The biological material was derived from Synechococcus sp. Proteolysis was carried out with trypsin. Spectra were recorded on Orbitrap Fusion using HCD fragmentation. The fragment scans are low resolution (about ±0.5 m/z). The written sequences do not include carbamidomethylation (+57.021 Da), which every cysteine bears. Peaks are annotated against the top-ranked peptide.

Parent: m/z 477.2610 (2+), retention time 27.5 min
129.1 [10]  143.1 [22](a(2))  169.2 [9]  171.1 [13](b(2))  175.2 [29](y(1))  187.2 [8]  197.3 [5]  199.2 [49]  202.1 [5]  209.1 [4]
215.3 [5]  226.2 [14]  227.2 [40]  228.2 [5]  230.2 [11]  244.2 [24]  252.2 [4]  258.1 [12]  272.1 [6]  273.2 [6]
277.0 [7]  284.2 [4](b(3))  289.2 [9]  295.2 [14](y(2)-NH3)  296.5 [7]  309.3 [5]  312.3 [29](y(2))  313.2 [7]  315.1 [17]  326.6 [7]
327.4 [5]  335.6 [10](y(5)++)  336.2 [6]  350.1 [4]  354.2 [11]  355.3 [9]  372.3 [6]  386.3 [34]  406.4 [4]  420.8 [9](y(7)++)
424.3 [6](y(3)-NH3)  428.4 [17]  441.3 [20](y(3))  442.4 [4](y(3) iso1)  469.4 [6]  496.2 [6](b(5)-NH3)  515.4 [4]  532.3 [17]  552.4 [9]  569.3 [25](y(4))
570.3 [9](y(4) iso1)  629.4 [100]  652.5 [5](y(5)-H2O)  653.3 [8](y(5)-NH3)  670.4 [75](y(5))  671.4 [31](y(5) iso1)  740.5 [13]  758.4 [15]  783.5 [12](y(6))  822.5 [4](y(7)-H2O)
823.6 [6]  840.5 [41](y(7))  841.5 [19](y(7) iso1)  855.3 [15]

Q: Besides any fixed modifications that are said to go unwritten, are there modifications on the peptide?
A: Negative.

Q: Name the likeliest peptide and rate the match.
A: {"LGITQEHR": "99%"}

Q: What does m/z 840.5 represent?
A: The ion at m/z 840.5 is y(7), corresponding to the last 7 residues (GITQEHR), charge 1+.

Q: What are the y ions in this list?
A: y1, y2, y3, y4, y5, y6 and y7.

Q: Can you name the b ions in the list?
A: b2 and b3.